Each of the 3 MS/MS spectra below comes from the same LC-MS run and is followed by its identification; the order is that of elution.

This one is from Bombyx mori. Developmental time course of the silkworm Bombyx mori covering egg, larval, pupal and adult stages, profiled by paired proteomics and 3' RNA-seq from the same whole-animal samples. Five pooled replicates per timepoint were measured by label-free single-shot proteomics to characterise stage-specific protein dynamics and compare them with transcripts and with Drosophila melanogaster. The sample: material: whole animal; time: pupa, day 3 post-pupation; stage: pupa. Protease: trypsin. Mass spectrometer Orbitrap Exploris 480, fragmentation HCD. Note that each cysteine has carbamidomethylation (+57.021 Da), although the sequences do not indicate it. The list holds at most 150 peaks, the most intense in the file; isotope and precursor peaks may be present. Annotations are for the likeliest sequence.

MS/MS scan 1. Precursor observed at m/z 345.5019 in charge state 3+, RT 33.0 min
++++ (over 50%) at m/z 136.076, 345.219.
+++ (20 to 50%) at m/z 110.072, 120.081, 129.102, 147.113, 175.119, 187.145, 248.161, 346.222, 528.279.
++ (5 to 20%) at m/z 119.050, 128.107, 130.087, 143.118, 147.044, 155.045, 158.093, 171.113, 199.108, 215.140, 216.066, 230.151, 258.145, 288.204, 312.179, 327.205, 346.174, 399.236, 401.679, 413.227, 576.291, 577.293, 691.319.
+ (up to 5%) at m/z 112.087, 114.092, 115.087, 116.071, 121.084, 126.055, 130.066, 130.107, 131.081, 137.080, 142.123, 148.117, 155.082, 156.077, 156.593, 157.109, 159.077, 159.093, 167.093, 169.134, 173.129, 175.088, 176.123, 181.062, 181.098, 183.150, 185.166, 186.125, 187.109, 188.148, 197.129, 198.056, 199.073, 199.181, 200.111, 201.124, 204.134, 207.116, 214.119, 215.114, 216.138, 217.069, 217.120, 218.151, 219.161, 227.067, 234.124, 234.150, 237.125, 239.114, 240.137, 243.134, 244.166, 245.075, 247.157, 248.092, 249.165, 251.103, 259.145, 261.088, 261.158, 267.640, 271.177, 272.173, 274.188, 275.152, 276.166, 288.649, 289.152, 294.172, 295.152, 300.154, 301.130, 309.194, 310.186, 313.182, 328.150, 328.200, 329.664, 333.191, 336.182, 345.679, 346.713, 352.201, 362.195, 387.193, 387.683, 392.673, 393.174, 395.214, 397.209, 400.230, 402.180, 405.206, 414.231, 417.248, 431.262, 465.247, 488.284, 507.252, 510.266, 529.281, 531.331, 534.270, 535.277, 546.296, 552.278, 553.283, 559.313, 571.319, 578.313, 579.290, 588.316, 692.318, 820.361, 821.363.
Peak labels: 110.072 (Imm-H), 112.087 (Imm-R-NH3), 136.076 (Imm-Y), 137.080 (Imm-Y 13C), 156.593 (y2++), 157.109 (y1-H2O+), 158.093 (y1-NH3+), 175.119 (y1+), 176.123 (y1+ 13C), 187.145 (a2+), 188.148 (a2+ 13C), 197.129 (b2-H2O+), 207.116 (y3++), 215.140 (b2+), 288.649 (y4++), 289.152 (y4++ 13C), 295.152 (y2-NH3+), 312.179 (y2+), 313.182 (y2+ 13C), 395.214 (y3-H2O+), 401.679 (y6-H2O++), 402.180 (int(YTH)), 413.227 (y3+), 414.231 (y3+ 13C), 576.291 (y4+), 577.293 (y4+ 13C), 691.319 (y5+), 692.318 (y5+ 13C), 820.361 (y6+), 821.363 (y6+ 13C)
Top hit: TIEDYTHR
Probability: 99%
Chemical formula: C44H67N13O16 | Precursor mass error: +1.0 ppm | Intensity explained: 32% | Protein's organism: Bombyx mori | Residues the ladder does not order: T1-I2

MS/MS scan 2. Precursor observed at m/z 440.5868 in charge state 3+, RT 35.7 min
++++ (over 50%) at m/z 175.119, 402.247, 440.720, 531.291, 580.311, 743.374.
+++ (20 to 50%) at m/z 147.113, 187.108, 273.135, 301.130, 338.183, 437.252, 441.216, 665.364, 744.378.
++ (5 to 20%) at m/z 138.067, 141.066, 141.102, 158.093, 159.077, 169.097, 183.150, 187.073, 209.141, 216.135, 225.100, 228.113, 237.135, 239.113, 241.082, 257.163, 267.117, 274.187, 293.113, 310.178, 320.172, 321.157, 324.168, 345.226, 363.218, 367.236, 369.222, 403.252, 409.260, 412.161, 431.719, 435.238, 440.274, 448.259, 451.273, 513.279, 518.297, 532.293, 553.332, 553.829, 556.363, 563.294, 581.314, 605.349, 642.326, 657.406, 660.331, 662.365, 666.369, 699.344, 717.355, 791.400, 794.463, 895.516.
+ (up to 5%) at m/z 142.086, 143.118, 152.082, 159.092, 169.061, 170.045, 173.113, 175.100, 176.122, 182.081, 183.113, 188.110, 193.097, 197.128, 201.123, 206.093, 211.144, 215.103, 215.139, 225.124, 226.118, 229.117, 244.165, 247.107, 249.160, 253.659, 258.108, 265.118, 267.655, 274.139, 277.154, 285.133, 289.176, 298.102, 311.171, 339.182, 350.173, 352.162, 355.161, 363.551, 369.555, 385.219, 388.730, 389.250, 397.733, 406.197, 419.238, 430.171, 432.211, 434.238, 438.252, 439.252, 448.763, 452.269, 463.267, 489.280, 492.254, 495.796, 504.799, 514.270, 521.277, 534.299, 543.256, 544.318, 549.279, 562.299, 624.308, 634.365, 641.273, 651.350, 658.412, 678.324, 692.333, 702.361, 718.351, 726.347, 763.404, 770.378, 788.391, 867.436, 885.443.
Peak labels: 147.113 (y1+), 187.108 (a2+), 188.110 (a2+ 13C), 215.103 (b2+), 369.222 (y10+++), 369.555 (y10+++ 13C), 388.730 (y7-H2O++), 397.733 (y7++), 448.259 (y8++), 448.763 (y8++ 13C), 495.796 (y9-H2O++), 504.799 (y9++), 544.318 (y10-H2O++), 553.332 (y10++), 553.829 (y10++ 13C), 556.363 (y5+), 657.406 (y6+), 658.412 (y6+ 13C), 794.463 (y7+), 895.516 (y8+)
Top hit: DVPITHTGPVRK
Probability: 90%
Chemical formula: C58H98N18O17 | Precursor mass error: +2.1 ppm | Intensity explained: 10% | Protein's organism: Bombyx mori | Residues the ladder does not order: D1-V2, G8-R11
Further peaks fit a co-eluting peptide: LSHVPAGEEGAVR, charge 3, m/z 441.23; its peaks: 175.119 (y1+), 201.123 (b2+), 274.187 (y2+), 338.183 (b3+), 345.226 (y3+), 402.247 (y4+), 437.252 (b4+), 531.291 (y5+), 660.331 (y6+), 662.365 (b7+), 717.355 (y7+), 788.391 (y8+), 885.443 (y9+)

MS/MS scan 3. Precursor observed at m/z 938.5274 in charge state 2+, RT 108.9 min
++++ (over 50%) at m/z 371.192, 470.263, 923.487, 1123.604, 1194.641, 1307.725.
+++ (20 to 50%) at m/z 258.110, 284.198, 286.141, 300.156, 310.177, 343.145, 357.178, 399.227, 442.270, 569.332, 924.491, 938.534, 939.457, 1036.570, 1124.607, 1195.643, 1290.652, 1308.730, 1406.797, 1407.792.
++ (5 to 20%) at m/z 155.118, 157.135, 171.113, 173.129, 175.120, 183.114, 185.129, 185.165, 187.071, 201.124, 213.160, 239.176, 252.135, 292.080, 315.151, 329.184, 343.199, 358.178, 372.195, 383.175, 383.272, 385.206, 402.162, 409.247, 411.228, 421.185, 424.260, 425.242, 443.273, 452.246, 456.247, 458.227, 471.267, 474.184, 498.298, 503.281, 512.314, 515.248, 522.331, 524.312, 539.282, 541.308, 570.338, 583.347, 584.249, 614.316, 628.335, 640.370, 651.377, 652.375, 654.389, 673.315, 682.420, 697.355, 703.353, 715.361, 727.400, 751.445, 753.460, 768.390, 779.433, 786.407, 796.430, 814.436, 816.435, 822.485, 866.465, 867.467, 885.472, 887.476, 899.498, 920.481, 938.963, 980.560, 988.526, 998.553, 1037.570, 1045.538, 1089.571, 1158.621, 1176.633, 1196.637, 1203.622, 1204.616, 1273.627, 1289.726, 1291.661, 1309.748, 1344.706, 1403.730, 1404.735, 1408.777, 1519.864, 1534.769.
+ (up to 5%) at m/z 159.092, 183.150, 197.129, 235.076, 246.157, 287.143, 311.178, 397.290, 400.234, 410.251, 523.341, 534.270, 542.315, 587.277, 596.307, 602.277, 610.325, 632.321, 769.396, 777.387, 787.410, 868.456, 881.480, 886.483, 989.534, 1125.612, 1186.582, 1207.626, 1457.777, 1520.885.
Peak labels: 157.135 (int(AL-CO)), 171.113 (b2+), 173.129 (int(SL-CO)), 183.114 (int(SL-H2O)), 185.129 (int(AL)), 185.165 (int(LV-CO)), 187.071 (int(AD)), 201.124 (int(SL)), 213.160 (int(LV)), 258.110 (int(QE)), 284.198 (int(ALV)), 286.141 (b3+), 287.143 (b3+ 13C), 300.156 (int(DAL)), 310.177 (y2+), 311.178 (y2+ 13C), 329.184 (a4+), 357.178 (b4+), 358.178 (b4+ 13C), 371.192 (int(QEL)), 372.195 (int(QEL) 13C), 399.227 (int(DALV)), 400.234 (int(DALV) 13C), 402.162 (int(GSQE)), 409.247 (y3+), 410.251 (y3+ 13C), 442.270 (a5+), 443.273 (a5+ 13C), 458.227 (int(SQEL)), 470.263 (b5+), 471.267 (b5+ 13C), 522.331 (y4+), 569.332 (b6+), 570.338 (b6+ 13C), 651.377 (y5+), 682.420 (b7+), 751.445 (y14-H2O++), 753.460 (b8+), 779.433 (y6+), 866.465 (y7+), 867.467 (y7+ 13C), 923.487 (y8+), 924.491 (y8+ 13C), 938.534 (p++), 1036.570 (y9+), 1037.570 (y9+ 13C), 1123.604 (y10+), 1124.607 (y10+ 13C), 1125.612 (y10+ 13C2), 1176.633 (y11-H2O+), 1194.641 (y11+), 1195.643 (y11+ 13C), 1196.637 (y11+ 13C2), 1289.726 (y12-H2O+), 1307.725 (y12+), 1308.730 (y12+ 13C), 1406.797 (y13+), 1407.792 (y13+ 13C)
Top hit: VADALVIASLGSQELVYK
Probability: 99%
Chemical formula: C85H142N20O27 | Precursor mass error: +2.6 ppm | Intensity explained: 63% | Protein's organism: Bombyx mori | Residues the ladder does not order: V1-A2, Y17-K18